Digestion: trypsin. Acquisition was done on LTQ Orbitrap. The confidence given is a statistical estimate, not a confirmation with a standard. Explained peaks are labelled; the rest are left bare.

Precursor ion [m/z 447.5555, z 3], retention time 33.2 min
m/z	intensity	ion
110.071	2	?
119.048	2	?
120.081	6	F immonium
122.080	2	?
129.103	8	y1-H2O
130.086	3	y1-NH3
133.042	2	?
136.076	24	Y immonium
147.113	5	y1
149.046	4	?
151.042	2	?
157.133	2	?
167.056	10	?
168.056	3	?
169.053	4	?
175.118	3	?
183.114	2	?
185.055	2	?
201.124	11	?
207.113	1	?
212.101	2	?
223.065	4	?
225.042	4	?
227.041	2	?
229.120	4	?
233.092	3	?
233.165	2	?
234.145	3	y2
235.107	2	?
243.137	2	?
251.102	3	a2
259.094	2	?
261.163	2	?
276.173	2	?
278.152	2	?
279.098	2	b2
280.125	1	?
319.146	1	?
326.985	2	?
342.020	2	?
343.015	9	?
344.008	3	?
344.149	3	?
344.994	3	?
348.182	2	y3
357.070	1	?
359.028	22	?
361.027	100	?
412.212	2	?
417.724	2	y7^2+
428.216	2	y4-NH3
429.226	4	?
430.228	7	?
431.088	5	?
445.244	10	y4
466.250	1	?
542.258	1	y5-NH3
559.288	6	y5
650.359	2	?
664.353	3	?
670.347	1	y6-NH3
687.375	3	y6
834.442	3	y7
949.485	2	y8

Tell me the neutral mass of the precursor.
1339.645 Da; that is (m/z − 1.00728) times 3.

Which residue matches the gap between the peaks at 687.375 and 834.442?
Measured gap 147.067 versus residue mass 147.068: a match to phenylalanine (F).

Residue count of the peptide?
Peptide length = 11 residues.

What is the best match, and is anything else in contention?
YDLDFKNPNSK - confident, 99%

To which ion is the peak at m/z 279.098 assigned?
Peak m/z 279.098 -> b2: the first 2 residues (YD), charge 1+.

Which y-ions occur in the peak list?
y1, y2, y3, y4, y5, y6, y7 and y8.

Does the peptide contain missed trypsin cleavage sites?
1 altogether: after K6.

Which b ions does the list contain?
b2.